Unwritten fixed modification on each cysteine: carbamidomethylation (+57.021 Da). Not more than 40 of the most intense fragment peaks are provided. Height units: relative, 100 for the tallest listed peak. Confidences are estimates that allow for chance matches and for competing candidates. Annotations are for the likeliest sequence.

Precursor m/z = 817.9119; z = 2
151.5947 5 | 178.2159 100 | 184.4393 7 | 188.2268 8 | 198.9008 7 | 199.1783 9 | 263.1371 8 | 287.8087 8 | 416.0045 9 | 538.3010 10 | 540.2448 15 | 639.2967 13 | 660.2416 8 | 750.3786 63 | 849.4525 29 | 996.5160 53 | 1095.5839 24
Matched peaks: y4 538.3010, b4 540.2448, y6 750.3786, y7 849.4525, y8 996.5160, y9 1095.5839
Proposed peptide: (-17.03)-QDK(+114.04)AVFVPDIYSR
Posterior probability: 90%
Other possibilities: none in contention
Calculated monoisotopic mass: 1633.8100 Da; Error: -0.5 ppm; Bonds covered: 5 of 12; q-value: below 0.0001; Protein: E3 UFM1-protein ligase 1 (UFL1, O94874); Location: 239-251; Precursor neutral mass: 1633.809 Da; Residues the ladder does not order: Q1-A4, P8-D9, I10-R13

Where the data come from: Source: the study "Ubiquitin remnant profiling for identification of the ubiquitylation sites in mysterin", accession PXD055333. Sampled organism(s): Homo sapiens. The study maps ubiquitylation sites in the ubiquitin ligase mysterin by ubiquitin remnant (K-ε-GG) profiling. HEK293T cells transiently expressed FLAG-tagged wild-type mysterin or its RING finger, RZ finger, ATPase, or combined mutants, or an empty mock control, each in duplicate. Recorded for this sample: strain: HEK293T; material: cells; genotype: mysterin wild type overexpression; extract: K-ε-GG ubiquitin remnant peptide enrichment. Protease for the digest: trypsin. How were the spectra acquired? On Orbitrap Fusion Lumos, using HCD.